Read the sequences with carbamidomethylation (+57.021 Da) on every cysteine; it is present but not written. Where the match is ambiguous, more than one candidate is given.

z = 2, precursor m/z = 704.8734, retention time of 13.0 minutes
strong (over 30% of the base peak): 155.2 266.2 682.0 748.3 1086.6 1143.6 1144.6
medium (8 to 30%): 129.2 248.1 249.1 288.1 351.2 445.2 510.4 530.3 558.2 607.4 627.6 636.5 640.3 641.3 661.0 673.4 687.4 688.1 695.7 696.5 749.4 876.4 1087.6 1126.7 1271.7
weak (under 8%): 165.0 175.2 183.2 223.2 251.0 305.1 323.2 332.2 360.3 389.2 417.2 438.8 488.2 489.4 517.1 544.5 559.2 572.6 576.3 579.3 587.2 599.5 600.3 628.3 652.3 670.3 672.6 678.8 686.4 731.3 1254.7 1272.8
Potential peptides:
#1 HQGPIKPYQQGR (0.99)
Molecular formula: C62H97N21O17 | Precursor mass error: -3.5 ppm | Explained intensity: 55% | Backbone bonds with an ion: 8 of 11 | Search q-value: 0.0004 | From protein: Nuclear pore complex protein Nup153 (NUP153, P49790) | Organism: Homo sapiens | Measured neutral mass: 1407.732 Da | Termini: one end was not made by the enzyme
Fragment matches: y1 = 175.2 | b2-H2O = 248.1 | b2-NH3 = 249.1 | b2 = 266.2 | b3-H2O = 305.1 | b3 = 323.2 | y3 = 360.3 | y7++ = 438.8 | y4 = 488.2 | y11++ = 636.5 | precursor-H2O++ = 695.7 | y6-NH3 = 731.3 | y6 = 748.3 | y6 M+1 = 749.4 | y7 = 876.4 | y9 = 1086.6 | y9 M+1 = 1087.6 | y10-NH3 = 1126.7 | y10 = 1143.6 | y10 M+1 = 1144.6 | y11-NH3 = 1254.7 | y11 = 1271.7 | y11 M+1 = 1272.8

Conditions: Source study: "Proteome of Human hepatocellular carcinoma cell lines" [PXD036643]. The sample comes from Homo sapiens. Recorded for this sample: run type: fraction series; strain: HCCLM3; material: cultured cells; health: hepatocellular carcinoma; medium: DMEM with 10% fetal bovine serum; extract: whole-cell lysate tryptic peptides, high-pH reversed-phase fractionated; fraction: 4. Digestion enzyme: trypsin. Fragmentation by HCD; spectra measured on Q Exactive HF. Fragment m/z values are accurate only to about 0.5.